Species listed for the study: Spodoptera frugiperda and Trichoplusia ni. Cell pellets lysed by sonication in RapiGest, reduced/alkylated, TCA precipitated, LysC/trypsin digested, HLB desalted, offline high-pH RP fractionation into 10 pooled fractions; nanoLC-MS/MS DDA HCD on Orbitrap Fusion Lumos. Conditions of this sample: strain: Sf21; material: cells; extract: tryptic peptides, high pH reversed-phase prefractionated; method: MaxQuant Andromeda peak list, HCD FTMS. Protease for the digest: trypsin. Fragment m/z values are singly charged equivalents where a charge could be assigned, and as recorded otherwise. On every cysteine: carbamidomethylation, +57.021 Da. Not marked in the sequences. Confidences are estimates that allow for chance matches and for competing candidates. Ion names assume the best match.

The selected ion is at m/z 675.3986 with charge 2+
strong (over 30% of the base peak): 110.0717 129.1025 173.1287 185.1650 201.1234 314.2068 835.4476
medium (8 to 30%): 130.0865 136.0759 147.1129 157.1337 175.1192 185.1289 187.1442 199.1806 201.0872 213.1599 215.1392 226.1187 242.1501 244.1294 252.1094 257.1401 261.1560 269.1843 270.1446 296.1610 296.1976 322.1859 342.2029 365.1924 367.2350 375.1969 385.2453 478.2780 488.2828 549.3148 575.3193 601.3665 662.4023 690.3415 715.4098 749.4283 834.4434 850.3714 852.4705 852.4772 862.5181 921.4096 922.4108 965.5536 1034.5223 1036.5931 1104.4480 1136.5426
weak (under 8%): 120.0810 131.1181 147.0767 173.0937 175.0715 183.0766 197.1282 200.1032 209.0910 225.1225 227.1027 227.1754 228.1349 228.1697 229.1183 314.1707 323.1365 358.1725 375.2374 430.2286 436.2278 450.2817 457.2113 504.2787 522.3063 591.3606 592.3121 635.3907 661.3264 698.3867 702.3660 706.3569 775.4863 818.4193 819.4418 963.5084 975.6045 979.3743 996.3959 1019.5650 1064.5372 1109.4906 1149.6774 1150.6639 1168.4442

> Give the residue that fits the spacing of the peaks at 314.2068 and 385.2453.
Measured gap 71.0385 versus residue mass 71.0371: a match to alanine (A).

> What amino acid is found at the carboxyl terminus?
Lysine [K].

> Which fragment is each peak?
147.1129 is y1 +K; 261.1560 is y2 +N; 375.1969 is y3 +N; 488.2828 is y4 +I; 601.3665 is y5 +L; 715.4098 is y6 +N; 852.4705 is y7 +H; 965.5536 is y8 +L; 1036.5931 is y9 +A; 1149.6774 is y10 +I; 201.1234 is b2 +SI; 314.2068 is b3 +I; 385.2453 is b4 +A; 635.3907 is b6 +LH; 749.4283 is b7 +N; 862.5181 is b8 +L; 975.6045 is b9 +I; 129.1025 is y1-H2O; 130.0865 is y1-NH3; 244.1294 is y2-NH3; 358.1725 is y3-NH3; 698.3867 is y6-NH3; 835.4476 is y7-NH3; 1019.5650 is y9-NH3; 296.1976 is b3-H2O; 367.2350 is b4-H2O; 173.1287 is a2; 157.1337 is internal IA-CO; 185.1289 is internal IA; 199.1806 is internal II-CO; 227.1754 is internal II; 228.1349 is internal NL; 252.1094 is internal HN; 322.1859 is internal ALH; 365.1924 is internal LHN; 436.2278 is internal ALHN; 478.2780 is internal LHNL; 110.0717 is immonium H

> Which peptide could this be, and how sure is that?
SIIALHNLINNK
Estimated probability: 0.99